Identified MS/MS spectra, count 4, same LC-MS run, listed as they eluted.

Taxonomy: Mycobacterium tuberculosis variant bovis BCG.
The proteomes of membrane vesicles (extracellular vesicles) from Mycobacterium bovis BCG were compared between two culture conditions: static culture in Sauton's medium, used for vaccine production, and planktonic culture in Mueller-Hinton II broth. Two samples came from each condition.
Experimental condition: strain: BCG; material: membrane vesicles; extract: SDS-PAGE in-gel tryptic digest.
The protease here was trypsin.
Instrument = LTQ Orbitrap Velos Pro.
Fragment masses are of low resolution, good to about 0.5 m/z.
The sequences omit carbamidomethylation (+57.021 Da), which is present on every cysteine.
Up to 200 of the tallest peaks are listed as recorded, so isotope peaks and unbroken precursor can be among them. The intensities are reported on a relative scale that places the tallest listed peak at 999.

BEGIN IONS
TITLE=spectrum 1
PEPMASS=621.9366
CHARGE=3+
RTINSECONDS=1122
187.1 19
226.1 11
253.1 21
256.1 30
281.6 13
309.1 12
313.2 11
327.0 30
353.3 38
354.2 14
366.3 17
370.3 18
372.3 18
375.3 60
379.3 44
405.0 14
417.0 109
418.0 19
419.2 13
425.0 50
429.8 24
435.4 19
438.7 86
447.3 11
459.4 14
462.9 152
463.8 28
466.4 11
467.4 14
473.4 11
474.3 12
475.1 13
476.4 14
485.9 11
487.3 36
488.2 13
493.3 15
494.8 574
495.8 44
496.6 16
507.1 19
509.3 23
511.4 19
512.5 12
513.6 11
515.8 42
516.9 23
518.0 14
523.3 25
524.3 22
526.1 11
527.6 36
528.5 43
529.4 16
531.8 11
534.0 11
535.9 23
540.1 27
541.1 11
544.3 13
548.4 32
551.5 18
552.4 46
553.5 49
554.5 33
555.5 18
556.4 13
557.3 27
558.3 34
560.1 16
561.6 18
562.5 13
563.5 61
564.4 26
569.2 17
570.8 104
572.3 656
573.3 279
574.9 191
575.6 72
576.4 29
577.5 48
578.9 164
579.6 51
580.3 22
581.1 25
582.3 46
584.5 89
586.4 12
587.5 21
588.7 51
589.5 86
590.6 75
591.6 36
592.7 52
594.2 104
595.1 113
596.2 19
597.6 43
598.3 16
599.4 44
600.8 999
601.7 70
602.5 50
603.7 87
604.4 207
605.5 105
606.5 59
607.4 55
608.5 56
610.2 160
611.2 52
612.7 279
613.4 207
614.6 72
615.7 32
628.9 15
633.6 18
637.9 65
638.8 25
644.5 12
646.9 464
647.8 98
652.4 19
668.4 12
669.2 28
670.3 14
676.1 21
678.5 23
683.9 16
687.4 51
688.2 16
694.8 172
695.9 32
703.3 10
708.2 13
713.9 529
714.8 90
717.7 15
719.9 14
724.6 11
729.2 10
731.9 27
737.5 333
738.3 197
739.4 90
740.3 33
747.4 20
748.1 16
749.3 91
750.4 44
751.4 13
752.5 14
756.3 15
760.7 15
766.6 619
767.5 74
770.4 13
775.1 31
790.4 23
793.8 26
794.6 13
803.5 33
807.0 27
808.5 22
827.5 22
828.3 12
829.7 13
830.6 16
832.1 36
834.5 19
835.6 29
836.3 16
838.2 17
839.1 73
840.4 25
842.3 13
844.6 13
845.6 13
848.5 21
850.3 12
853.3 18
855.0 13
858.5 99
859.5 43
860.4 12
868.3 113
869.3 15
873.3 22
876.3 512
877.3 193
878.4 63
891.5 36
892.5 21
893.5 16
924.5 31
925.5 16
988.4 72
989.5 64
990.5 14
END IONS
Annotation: 353.3: b(4) | 438.7: b(8)++ | 494.8: y(8)++ | 509.3: b(5) | 572.3: y(4) | 573.3: y(4) isotope | 589.5: b(11)++ | 646.9: b(12)++ | 687.4: y(5) | 688.2: y(5) isotope | 876.3: b(8) | 877.3: b(8) isotope | 891.5: y(7) | 892.5: y(7) isotope | 988.4: y(8)
Peptide candidates:
#1 GGHTRDDHPGM[Oxidation]DPNWR [confident, 99%]
Bond coverage: 6 of 15

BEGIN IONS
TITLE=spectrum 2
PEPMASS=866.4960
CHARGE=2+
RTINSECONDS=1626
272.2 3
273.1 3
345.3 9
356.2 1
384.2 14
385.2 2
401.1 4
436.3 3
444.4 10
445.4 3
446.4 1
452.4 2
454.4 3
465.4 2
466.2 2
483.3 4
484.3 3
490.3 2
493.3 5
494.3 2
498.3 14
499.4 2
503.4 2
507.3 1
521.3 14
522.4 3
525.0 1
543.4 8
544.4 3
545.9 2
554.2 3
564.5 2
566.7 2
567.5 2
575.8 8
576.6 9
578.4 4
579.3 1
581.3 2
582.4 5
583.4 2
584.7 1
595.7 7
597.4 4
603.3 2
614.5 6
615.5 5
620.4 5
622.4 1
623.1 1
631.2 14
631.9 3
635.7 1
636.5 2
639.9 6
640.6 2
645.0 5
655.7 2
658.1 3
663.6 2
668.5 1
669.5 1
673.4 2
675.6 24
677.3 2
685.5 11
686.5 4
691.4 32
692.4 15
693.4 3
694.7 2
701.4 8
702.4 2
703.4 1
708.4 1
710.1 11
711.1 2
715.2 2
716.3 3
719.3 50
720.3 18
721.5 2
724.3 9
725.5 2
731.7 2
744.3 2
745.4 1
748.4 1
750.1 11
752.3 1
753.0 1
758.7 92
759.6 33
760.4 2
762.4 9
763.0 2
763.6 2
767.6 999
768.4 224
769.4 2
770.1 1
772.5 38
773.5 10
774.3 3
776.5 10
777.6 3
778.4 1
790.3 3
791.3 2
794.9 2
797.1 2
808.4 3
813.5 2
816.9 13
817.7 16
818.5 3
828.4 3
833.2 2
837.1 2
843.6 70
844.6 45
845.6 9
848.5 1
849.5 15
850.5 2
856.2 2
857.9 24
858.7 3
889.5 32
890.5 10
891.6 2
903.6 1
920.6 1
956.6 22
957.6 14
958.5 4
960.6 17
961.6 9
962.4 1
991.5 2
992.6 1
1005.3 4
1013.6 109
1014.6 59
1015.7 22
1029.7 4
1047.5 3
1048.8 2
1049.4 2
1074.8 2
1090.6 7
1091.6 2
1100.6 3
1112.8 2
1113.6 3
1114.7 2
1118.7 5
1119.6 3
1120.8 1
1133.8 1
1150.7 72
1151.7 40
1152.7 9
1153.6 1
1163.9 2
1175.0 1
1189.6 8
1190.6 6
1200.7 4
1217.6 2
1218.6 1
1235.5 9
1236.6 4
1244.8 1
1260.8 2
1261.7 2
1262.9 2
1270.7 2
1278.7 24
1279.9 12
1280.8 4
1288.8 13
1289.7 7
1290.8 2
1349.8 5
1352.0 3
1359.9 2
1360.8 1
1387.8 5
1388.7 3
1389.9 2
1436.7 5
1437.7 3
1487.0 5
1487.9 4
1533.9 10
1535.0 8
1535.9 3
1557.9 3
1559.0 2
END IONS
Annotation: 675.6: y(14)++ | 691.4: a(7) | 719.3: b(7) | 720.3: b(7) isotope | 758.7: y(16)-H2O++ | 767.6: y(16)++ | 772.5: y(8) | 773.5: y(8) isotope | 843.6: y(9) | 844.6: y(9) isotope | 889.5: b(9) | 890.5: b(9) isotope | 956.6: y(10) | 957.6: y(10) isotope | 1013.6: y(11) | 1014.6: y(11) isotope | 1150.7: y(12) | 1151.7: y(12) isotope | 1278.7: y(13) | 1279.9: y(13) isotope
Peptide candidates:
#1 VVPSAQHGIASAAVVVAR [confident, 99%]
Bond coverage: 8 of 17

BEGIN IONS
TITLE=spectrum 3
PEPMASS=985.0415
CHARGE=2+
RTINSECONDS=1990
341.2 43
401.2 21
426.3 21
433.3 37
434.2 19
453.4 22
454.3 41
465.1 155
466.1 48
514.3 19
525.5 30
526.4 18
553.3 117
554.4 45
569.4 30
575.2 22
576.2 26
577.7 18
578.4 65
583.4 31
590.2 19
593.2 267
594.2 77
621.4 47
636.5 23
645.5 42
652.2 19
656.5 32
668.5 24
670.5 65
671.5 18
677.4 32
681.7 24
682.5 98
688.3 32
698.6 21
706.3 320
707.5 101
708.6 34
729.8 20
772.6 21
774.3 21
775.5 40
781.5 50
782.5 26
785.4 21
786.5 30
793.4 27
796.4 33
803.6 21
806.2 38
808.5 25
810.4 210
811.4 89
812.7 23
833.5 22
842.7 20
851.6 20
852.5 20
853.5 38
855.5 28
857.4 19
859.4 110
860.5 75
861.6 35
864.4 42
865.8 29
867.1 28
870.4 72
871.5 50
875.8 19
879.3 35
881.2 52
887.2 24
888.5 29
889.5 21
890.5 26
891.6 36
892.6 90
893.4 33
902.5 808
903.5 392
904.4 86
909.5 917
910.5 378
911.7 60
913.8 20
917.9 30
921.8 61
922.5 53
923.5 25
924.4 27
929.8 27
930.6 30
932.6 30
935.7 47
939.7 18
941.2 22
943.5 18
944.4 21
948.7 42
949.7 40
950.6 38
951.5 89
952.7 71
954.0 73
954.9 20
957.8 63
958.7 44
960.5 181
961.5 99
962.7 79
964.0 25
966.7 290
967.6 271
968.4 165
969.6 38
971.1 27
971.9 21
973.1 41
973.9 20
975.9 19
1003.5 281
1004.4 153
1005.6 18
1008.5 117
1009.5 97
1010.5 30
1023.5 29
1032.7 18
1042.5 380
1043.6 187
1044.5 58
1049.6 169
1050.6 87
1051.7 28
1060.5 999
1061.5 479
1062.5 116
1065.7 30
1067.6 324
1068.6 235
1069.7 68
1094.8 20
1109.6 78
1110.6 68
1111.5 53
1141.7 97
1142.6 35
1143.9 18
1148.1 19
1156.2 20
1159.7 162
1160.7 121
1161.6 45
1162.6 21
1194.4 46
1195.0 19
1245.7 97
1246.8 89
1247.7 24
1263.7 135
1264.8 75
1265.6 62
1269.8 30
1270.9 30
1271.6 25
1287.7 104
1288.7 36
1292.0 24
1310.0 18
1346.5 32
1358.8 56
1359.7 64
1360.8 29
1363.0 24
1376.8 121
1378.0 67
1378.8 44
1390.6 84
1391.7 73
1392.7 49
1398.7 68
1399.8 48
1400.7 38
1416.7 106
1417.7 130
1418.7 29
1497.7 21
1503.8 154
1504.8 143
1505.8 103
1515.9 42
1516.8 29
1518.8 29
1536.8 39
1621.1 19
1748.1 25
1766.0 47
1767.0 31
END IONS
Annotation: 341.2: b(3) | 426.3: a(4) | 433.3: y(4) | 454.3: b(4) | 553.3: b(5) | 554.4: b(5) isotope | 575.2: y(5)-H2O | 593.2: y(5) | 594.2: y(5) isotope | 682.5: b(6) | 688.3: y(6)-H2O | 706.3: y(6) | 707.5: y(6) isotope | 793.4: b(7)-NH3 | 810.4: b(7) | 811.4: b(7) isotope | 892.6: b(8)-NH3 | 893.4: b(8)-NH3 isotope | 902.5: y(8) | 903.5: y(8) isotope | 909.5: b(8) | 910.5: b(8) isotope | 966.7: b(9) | 1003.5: y(9) | 1004.4: y(9) isotope | 1042.5: y(10)-H2O | 1043.6: y(10)-H2O isotope | 1049.6: b(10)-H2O | 1050.6: b(10)-H2O isotope | 1060.5: y(10) | 1061.5: y(10) isotope | 1067.6: b(10) | 1068.6: b(10) isotope | 1159.7: y(11) | 1160.7: y(11) isotope | 1245.7: b(12)-H2O | 1246.8: b(12)-H2O isotope | 1263.7: b(12) | 1264.8: b(12) isotope | 1287.7: y(12) | 1288.7: y(12) isotope | 1358.8: b(13)-H2O | 1359.7: b(13)-NH3 | 1360.8: b(13)-NH3 isotope | 1376.8: b(13) | 1378.0: b(13) isotope | 1398.7: y(13)-H2O | 1416.7: y(13) | 1497.7: y(14)-H2O | 1518.8: b(14)-H2O | 1536.8: b(14)
Peptide candidates:
#1 VLQIVEQVGTPVICTQGK [confident, 99%]
Bond coverage: 11 of 17

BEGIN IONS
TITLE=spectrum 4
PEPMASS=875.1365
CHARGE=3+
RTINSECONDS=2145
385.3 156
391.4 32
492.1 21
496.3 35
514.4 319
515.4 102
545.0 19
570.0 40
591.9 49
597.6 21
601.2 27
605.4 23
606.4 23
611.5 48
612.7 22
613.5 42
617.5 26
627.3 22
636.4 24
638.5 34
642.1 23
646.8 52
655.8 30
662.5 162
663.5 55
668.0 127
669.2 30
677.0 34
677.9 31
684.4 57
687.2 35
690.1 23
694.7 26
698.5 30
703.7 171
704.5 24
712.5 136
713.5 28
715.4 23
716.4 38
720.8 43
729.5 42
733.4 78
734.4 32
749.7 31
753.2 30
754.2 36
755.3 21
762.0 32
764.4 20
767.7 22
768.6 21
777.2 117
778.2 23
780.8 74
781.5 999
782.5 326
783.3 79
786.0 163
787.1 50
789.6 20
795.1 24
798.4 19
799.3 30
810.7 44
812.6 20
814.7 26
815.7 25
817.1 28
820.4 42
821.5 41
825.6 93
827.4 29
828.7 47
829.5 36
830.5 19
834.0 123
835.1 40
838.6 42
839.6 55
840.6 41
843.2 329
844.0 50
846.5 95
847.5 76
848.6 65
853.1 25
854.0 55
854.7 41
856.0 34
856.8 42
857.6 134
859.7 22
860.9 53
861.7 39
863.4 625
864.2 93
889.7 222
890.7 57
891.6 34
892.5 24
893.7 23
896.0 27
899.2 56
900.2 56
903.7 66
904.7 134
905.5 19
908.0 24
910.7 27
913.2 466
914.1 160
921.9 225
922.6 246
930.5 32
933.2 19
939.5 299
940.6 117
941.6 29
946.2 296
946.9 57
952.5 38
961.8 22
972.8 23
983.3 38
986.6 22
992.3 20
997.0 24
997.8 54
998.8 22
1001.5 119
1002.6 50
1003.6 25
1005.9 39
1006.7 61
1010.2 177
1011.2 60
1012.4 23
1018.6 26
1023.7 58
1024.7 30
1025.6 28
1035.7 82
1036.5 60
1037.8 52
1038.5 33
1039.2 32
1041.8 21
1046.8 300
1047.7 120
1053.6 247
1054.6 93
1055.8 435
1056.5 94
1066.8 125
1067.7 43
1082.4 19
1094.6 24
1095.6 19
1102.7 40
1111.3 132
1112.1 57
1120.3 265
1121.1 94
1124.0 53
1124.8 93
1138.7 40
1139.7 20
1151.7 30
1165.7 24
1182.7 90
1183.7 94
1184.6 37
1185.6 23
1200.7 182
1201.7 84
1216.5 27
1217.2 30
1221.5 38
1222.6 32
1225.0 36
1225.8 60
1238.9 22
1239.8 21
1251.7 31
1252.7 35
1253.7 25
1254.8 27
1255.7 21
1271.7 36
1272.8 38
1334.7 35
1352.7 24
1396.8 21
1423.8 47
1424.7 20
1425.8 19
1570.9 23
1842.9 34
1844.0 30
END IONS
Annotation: 385.3: y(3) | 496.3: y(4)-H2O | 514.4: y(4) | 515.4: y(4) isotope | 613.5: y(5) | 668.0: b(13)-H2O++ | 684.4: y(6) | 703.7: b(14)-H2O++ | 712.5: b(14)++ | 777.2: b(15)-H2O++ | 781.5: y(7) | 782.5: y(7) isotope | 786.0: b(15)++ | 834.0: b(16)-H2O++ | 843.2: b(16)++ | 913.2: b(18)-H2O++ | 921.9: b(18)++ | 939.5: y(9) | 940.6: y(9) isotope | 952.5: b(9) | 1035.7: y(10)-H2O | 1036.5: y(10)-H2O isotope | 1053.6: y(10) | 1054.6: y(10) isotope | 1055.8: b(21)++ | 1111.3: b(22)-H2O++ | 1120.3: b(22)++ | 1138.7: b(11) | 1139.7: b(11) isotope | 1183.7: y(11)-NH3 | 1184.6: y(11)-NH3 isotope | 1200.7: y(11) | 1201.7: y(11) isotope | 1251.7: b(12) | 1271.7: y(12) | 1352.7: b(13) | 1423.8: b(14) | 1424.7: b(14) isotope | 1570.9: b(15)
Peptide candidates:
#1 IFVHSGPTIADLTAFNGTPAVEPIR [confident, 99%]
Bond coverage: 12 of 24